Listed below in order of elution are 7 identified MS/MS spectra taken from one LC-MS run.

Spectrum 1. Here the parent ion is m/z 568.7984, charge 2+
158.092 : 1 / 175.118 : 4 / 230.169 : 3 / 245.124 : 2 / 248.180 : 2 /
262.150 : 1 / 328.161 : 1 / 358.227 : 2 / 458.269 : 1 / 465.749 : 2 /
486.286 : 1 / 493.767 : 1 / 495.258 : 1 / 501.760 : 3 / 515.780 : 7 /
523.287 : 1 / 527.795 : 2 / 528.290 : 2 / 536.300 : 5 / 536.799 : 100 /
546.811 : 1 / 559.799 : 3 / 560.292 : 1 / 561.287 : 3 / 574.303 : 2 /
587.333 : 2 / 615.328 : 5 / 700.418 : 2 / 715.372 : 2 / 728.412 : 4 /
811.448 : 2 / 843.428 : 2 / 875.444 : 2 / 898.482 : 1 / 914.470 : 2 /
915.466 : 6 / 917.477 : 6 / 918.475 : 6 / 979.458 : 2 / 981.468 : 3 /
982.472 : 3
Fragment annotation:
158.092 → y1-NH3
175.118 → y1
230.169 → cleaved tag
245.124 → y2-NH3
262.150 → y2
358.227 → b1
458.269 → y4-CH4SO
486.286 → b2
536.799 → p-CH4SO 2+
559.799 → p-H2O 2+
587.333 → a3
615.328 → b3
700.418 → a4
715.372 → y6-CH4SO
728.412 → b4
811.448 → b5-CH4SO
875.444 → b5
898.482 → b6-CH4SO
Candidate peptides:
- (tmt)-QQELM(ox)SR - highly likely, 90%
Molecular formula: C43[13C]4H82N13[15N]O16S
Theoretical neutral mass: 1135.5858 Da
Precursor mass error: -3.2 ppm
Measured neutral mass: 1135.582 Da

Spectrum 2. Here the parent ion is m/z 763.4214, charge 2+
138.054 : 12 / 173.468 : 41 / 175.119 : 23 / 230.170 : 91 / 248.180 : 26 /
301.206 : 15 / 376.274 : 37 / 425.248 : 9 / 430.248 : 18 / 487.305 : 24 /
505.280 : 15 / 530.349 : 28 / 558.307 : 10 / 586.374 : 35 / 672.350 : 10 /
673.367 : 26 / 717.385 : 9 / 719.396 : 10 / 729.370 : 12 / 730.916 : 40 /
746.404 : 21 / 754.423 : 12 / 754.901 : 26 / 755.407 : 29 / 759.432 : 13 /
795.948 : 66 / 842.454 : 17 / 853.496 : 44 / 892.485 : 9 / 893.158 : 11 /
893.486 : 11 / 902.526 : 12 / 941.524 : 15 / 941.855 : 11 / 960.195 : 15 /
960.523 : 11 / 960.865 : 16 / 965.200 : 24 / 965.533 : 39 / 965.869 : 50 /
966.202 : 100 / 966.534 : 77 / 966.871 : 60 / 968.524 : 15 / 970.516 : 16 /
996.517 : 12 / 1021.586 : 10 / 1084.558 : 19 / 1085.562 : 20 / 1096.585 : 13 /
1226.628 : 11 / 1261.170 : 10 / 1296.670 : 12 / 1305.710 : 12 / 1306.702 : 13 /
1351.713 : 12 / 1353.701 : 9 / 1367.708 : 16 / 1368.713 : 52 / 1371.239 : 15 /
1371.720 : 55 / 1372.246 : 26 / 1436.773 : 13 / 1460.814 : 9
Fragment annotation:
175.119 → y1
230.170 → cleaved tag
301.206 → b1
425.248 → y4-NH3
430.248 → b2
558.307 → b3
672.350 → b4
729.370 → b5
754.901 → p-NH3 2+
755.407 → p-NH3 2+ isotope
842.454 → b6
968.524 → y9
970.516 → b7
1084.558 → b8
1085.562 → b8 isotope
1096.585 → y10
1351.713 → b11
Candidate peptides:
- (tmt)-AEQNGLQNPAVR - highly likely, 90%
Molecular formula: C61[13C]4H109N20[15N]O21
Theoretical neutral mass: 1524.8211 Da
Precursor mass error: +4.7 ppm
Measured neutral mass: 1524.828 Da
Another precursor seems to contribute: (tmt)-STSPAPPEPGK(tmt) (2+), giving y1 376.274, b3 505.280, y3 530.349, b5 673.367, y6 853.496, b8 996.517, y8 1021.586

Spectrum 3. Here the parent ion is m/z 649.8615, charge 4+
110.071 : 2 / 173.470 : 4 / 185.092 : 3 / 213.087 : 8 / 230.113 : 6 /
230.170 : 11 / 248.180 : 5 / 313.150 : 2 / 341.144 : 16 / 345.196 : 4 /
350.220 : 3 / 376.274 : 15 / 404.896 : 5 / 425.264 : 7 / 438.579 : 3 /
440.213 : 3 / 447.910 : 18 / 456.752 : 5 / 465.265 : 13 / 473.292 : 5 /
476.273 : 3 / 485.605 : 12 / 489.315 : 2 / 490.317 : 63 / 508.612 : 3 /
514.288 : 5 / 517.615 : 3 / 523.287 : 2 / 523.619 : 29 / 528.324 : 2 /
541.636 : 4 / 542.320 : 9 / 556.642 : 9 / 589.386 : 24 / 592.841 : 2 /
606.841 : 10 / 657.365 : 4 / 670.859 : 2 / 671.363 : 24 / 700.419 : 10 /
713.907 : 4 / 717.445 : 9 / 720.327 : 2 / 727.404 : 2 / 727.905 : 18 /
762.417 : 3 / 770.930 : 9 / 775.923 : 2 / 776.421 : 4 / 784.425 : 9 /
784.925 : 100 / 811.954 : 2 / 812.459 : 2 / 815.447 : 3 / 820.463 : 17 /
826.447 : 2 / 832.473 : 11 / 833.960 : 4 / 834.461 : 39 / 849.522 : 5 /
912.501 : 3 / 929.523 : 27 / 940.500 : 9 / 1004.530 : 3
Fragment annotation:
110.071 → immonium H
185.092 → internal PD-CO
213.087 → internal PD
230.170 → cleaved tag
341.144 → internal PDQ
345.196 → b1
376.274 → y1
404.896 → b6 3+
425.264 → b3 2+
440.213 → internal VPDQ
447.910 → b7 3+
456.752 → y6-NH3 2+
465.265 → y6 2+
473.292 → y2-NH3
485.605 → b8 3+
490.317 → y2
523.619 → b9 3+
542.320 → b5 2+
556.642 → b10 3+
589.386 → y3
606.841 → b6 2+
671.363 → b7 2+
700.419 → y4-NH3
717.445 → y4
720.327 → internal PHEELN
727.905 → b8 2+
775.923 → b9-H2O 2+
776.421 → b9-H2O 2+ isotope
784.925 → b9 2+
815.447 → y5-NH3
832.473 → y5
834.461 → b10 2+
849.522 → b3
912.501 → y6-NH3
929.523 → y6
940.500 → b12 2+
1004.530 → b13 2+
Candidate peptides:
- (tmt)-DFK(tmt)PHEELNVPDQVNK(tmt) - almost certain, 99%
Molecular formula: C108[13C]12H189N26[15N]3O34
Theoretical neutral mass: 2595.4265 Da
Precursor mass error: -3.7 ppm
Measured neutral mass: 2595.417 Da

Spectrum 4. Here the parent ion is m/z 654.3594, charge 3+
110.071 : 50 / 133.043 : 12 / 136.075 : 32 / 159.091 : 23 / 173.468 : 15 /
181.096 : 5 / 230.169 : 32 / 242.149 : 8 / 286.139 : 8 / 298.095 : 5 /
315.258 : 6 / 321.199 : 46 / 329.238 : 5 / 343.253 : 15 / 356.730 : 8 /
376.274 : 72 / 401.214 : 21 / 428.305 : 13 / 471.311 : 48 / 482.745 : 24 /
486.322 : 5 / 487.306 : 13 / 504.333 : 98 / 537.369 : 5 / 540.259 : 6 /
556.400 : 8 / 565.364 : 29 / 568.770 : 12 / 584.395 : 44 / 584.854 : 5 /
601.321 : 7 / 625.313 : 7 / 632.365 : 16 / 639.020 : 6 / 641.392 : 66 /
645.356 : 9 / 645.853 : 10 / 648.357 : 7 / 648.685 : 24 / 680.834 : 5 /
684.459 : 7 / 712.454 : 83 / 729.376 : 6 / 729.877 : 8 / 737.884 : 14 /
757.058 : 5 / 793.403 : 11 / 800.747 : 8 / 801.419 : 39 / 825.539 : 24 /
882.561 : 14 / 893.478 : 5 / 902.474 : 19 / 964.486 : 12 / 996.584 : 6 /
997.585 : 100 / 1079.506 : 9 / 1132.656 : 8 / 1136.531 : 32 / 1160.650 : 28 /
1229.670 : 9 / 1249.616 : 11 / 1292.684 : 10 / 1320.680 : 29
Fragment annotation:
110.071 → immonium H
133.043 → immonium C(cam)
136.075 → immonium Y
230.169 → cleaved tag
242.149 → internal QI
286.139 → internal IGD
298.095 → internal C(cam)H
315.258 → a1
321.199 → y3 2+
343.253 → b1
376.274 → y1
401.214 → y4 2+
471.311 → b2
482.745 → y5 2+
486.322 → y2-H2O
487.306 → y2-NH3
504.333 → y2
540.259 → y6 2+
556.400 → a3
568.770 → y7 2+
584.395 → b3
625.313 → y8 2+
641.392 → y3
648.357 → p-H2O 3+
648.685 → p-NH3 3+
680.834 → y9-NH3 2+
684.459 → a4
712.454 → b4
729.376 → b10 2+
729.877 → b10 2+ isotope
793.403 → b11 2+
801.419 → y4
825.539 → b5
882.561 → b6
964.486 → y5
997.585 → b7
1079.506 → y6
1132.656 → a8
1136.531 → y7
1160.650 → b8
1249.616 → y8
1292.684 → a9
1320.680 → b9
Candidate peptides:
- (tmt)-LQIQIGDYC(cam)HQK(tmt) - almost certain, 99%
Molecular formula: C81[13C]8H143N21[15N]2O24S
Theoretical neutral mass: 1960.0606 Da
Precursor mass error: -2.2 ppm
Measured neutral mass: 1960.056 Da

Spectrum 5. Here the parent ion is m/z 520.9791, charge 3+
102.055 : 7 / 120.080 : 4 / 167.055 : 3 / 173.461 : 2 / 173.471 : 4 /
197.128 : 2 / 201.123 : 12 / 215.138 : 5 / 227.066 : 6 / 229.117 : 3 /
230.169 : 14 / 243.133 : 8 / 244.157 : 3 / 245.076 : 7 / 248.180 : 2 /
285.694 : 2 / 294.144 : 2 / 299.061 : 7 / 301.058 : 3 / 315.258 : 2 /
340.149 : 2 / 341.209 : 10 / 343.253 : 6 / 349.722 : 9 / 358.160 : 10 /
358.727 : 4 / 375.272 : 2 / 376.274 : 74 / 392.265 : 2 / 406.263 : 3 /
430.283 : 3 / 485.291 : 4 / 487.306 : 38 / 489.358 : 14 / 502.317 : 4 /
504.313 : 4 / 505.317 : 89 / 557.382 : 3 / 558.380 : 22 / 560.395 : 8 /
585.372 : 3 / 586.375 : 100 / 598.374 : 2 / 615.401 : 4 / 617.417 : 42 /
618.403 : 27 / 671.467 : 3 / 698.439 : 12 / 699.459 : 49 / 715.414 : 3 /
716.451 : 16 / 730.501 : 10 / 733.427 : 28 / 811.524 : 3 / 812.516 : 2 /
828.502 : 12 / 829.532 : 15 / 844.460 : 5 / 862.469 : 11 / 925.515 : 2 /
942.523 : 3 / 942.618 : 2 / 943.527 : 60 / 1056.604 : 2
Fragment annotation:
102.055 → immonium E
201.123 → internal DL-CO
215.138 → internal LE-CO
227.066 → internal ED-H2O
229.117 → internal DL
230.169 → cleaved tag
243.133 → internal LE
244.157 → y2-H2O 2+
245.076 → internal ED
315.258 → a1
340.149 → internal LED-H2O
343.253 → b1
358.160 → internal LED
376.274 → y1
430.283 → b2
487.306 → b3
505.317 → y2
558.380 → a4
586.375 → b4
618.403 → y3
671.467 → a5
699.459 → b5
715.414 → y4-H2O
733.427 → y4
828.502 → b6
844.460 → y5-H2O
862.469 → y5
925.515 → b7-H2O
943.527 → b7
1056.604 → b8
Candidate peptides:
- (tmt)-ISGVLEDLEK(tmt) - almost certain, 99%
Molecular formula: C64[13C]8H123N13[15N]2O22
Theoretical neutral mass: 1559.9176 Da
Precursor mass error: -1.4 ppm
Measured neutral mass: 1559.915 Da

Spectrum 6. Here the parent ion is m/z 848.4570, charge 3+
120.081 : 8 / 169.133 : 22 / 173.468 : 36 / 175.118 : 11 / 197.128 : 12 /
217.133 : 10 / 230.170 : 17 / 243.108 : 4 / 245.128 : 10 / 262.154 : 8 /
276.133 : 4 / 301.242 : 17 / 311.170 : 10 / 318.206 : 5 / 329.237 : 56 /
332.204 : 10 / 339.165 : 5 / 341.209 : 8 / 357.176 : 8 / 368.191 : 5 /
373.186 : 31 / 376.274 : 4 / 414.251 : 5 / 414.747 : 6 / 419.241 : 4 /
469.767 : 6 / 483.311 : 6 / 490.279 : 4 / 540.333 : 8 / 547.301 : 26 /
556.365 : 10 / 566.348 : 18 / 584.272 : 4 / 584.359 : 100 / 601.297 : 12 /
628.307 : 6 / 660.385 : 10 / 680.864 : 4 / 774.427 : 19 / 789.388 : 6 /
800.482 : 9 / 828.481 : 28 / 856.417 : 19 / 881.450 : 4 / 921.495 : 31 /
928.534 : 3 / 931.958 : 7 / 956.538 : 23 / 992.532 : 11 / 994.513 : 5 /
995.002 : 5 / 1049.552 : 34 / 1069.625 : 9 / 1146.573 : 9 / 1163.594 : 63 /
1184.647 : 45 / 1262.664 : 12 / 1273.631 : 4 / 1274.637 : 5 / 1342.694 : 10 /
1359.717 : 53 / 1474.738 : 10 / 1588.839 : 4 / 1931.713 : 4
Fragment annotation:
120.081 → immonium F
169.133 → internal PV-CO
175.118 → y1
197.128 → internal PV
217.133 → internal PF-CO
230.170 → cleaved tag
243.108 → internal NGA
245.128 → internal PF
276.133 → internal FQ
301.242 → a1
311.170 → internal PVN
329.237 → b1
357.176 → internal QLD
368.191 → internal PVNG
373.186 → internal PFQ
419.241 → y3
483.311 → b3
490.279 → y4
547.301 → y5
556.365 → a4
566.348 → b4-H2O
584.359 → b4
601.297 → internal PFQLD
628.307 → internal PGTPFQ
660.385 → y6
774.427 → y7
800.482 → a6
828.481 → b6
921.495 → y8
956.538 → b7
992.532 → y9
1049.552 → y10
1069.625 → b8
1146.573 → y11-NH3
1163.594 → y11
1184.647 → b9
1262.664 → y12
1342.694 → y13-NH3
1359.717 → y13
1474.738 → y14
Candidate peptides:
- (tmt)-VPGTPFQLDPVNGAFNIGAMIR - almost certain, 99%
Molecular formula: C113[13C]4H184N29[15N]O31S
Theoretical neutral mass: 2542.3569 Da
Precursor mass error: -3.0 ppm
Measured neutral mass: 2542.349 Da

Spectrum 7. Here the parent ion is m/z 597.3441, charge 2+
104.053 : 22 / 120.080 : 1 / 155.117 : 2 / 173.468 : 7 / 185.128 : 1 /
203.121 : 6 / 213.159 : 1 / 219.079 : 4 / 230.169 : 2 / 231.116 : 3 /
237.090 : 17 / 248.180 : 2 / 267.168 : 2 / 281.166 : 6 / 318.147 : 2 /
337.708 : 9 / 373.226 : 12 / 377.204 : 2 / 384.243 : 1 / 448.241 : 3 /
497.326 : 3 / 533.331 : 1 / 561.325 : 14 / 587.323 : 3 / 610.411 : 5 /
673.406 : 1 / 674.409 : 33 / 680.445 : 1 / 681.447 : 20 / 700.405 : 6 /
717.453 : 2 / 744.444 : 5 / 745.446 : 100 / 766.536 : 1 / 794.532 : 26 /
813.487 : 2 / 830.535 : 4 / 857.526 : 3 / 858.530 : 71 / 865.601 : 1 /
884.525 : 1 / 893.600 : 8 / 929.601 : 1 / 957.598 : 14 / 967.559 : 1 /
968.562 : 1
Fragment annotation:
104.053 → immonium M
185.128 → internal AL
203.121 → internal VM-CO
213.159 → internal LV
219.079 → y2-H2O
230.169 → cleaved tag
231.116 → internal VM
237.090 → y2
318.147 → y3-H2O
377.204 → b1
384.243 → b2-CH4SO
448.241 → b2
497.326 → b3-CH4SO
533.331 → a3
561.325 → b3
610.411 → b4-CH4SO
674.409 → b4
681.447 → b5-CH4SO
717.453 → a5
745.446 → b5
794.532 → b6-CH4SO
830.535 → a6
858.530 → b6
893.600 → b7-CH4SO
929.601 → a7
957.598 → b7
Candidate peptides:
- (tmt)-M(ox)ALLALVMS - almost certain, 99%
Molecular formula: C50[13C]4H97N10[15N]O14S2
Theoretical neutral mass: 1192.6762 Da
Precursor mass error: -2.2 ppm
Measured neutral mass: 1192.674 Da

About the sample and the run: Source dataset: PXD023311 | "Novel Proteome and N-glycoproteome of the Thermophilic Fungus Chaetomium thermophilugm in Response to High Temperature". Organism(s): Thermochaetoides thermophila. Proteolysis: trypsin. Acquired on Q Exactive Plus with HCD.